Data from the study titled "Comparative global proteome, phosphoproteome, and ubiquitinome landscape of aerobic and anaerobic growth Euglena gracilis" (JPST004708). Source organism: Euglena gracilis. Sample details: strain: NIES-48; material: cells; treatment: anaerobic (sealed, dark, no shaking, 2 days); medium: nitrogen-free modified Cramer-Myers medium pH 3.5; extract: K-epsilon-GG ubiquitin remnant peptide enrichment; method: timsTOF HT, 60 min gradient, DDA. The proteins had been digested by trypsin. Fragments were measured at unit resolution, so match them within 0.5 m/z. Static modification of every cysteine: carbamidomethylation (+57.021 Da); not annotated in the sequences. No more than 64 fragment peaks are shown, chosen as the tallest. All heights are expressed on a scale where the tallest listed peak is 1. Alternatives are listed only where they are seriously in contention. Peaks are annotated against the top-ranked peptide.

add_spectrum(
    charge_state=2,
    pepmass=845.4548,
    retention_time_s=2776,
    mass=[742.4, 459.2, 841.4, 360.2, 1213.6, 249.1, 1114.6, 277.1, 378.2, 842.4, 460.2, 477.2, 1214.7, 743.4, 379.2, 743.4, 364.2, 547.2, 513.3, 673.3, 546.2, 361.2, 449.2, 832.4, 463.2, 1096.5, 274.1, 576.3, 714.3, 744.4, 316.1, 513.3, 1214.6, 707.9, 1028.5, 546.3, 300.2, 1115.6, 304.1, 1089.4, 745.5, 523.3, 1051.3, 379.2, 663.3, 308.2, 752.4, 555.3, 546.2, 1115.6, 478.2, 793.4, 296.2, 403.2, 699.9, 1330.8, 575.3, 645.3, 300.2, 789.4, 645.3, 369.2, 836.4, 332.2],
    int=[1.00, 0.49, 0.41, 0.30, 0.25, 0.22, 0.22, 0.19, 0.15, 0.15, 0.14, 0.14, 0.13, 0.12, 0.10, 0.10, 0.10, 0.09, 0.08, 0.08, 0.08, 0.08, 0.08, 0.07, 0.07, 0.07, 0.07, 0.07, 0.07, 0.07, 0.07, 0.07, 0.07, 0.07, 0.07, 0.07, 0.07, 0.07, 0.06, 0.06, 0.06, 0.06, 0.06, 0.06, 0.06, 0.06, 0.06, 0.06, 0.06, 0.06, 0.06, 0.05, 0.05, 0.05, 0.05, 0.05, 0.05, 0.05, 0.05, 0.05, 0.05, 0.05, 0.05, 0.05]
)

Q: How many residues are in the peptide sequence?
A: The peptide is 14 residues long.

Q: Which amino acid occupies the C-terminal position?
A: Lysine, K.

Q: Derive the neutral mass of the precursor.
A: The value is 1688.895 Da, the product of (m/z − 1.00728) and 2.

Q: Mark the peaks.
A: 546.2 y4 | 742.4 y6 | 841.4 y7 | 1114.6 y9 | 1213.6 y10 | 277.1 b2 | 378.2 b3 | 477.2 b4 | 576.3 b5 | 663.3 b6 | 1096.5 y9-H2O | 360.2 b3-H2O | 459.2 b4-H2O | 249.1 a2 | 449.2 a4 | 836.4 p-H2O++ | 460.2 b4-H2O isotope | 478.2 b4 isotope | 743.4 y6 isotope | 842.4 y7 isotope | 1115.6 y9 isotope | 1214.6 y10 isotope

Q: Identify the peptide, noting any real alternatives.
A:
* LYTVVSWVPVHDFK [0.99]

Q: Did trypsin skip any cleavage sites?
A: No missed cleavages.

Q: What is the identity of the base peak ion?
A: The signal at m/z 742.4 corresponds to y6, namely the last 6 residues (PVHDFK), charge 1+.

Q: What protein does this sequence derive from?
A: 60S large subunit ribosomal protein eL31 (A0A7L5NT37), residues 129 to 142.